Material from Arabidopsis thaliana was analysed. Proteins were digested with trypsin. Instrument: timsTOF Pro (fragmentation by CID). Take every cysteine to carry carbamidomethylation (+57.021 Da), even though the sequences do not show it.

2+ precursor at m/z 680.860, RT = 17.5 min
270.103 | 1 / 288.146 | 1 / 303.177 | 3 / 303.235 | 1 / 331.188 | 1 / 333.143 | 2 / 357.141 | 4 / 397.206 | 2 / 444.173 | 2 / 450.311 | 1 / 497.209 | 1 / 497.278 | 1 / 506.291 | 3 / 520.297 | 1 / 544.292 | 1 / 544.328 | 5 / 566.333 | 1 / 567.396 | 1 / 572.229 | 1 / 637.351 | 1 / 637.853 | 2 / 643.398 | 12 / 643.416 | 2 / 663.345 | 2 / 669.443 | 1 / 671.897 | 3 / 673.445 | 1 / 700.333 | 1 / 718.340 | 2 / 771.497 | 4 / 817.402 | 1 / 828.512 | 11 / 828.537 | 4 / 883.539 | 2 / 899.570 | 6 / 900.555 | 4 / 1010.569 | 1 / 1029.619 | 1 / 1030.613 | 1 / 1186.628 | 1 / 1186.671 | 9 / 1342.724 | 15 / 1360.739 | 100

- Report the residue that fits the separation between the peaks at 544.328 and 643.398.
  A residue mass of 99.068, that of valine (V), matches the observed gap of 99.070.

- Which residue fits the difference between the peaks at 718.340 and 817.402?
  The gap equals 99.062 and corresponds to valine (V), which has a residue mass of 99.068.

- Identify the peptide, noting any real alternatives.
  1. SSGTEAGKVLQAGR, very strong, 99%

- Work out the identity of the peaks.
  y3 303.177, y5 544.328, y6 643.398, y7 771.497, y8 828.512, y12 1186.671, y13^2+ 637.351, b4 333.143, b8 718.340, b9 817.402, b13 1186.628, y10-18 1010.569, y10-17^2+ 506.291, b5-18 444.173, b7-18 572.229, b8-18 700.333, y13^2+ 13C 637.853